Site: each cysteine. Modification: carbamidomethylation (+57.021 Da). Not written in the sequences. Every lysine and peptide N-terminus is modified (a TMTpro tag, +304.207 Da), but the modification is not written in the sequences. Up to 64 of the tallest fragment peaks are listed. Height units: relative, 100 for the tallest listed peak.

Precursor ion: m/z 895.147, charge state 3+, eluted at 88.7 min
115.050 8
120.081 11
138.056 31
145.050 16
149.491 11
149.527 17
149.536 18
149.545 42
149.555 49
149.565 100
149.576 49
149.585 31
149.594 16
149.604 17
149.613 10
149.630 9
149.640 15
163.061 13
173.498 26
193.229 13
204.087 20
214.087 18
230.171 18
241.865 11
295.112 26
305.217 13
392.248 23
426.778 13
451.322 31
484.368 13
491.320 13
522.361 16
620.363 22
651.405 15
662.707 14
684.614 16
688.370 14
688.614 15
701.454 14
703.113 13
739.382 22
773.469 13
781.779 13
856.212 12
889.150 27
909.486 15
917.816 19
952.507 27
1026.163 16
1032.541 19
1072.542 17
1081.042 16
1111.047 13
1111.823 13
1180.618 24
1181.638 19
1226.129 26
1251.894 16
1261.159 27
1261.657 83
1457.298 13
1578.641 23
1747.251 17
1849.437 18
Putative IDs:
1. SVEAGGSTEGKYEEEAK (99%)
Elemental formula: C97[13C]21H190N22[15N]6O41 | Calculated mass: 2682.4170 Da | Bond coverage: 9 of 16 | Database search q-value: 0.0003 | Organism: Mus musculus | Observed mass: 2682.419 Da | Residues whose order the peaks leave open: A4-K11
Assigned peaks:
451.322: y1
952.507: b13^2+
889.150: precursor-H2O^3+
392.248: b1
620.363: b3
1032.541: y14^2+
1072.542: y6
522.361: y2
651.405: y3
909.486: y5
491.320: b2
305.217: whole tag

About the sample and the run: The sample derives from Mus musculus. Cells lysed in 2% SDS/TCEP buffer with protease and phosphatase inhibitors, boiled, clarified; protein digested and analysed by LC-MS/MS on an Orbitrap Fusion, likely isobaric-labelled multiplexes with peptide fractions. Protease: trypsin. The measurements used Orbitrap Fusion as the mass spectrometer and HCD for fragmentation.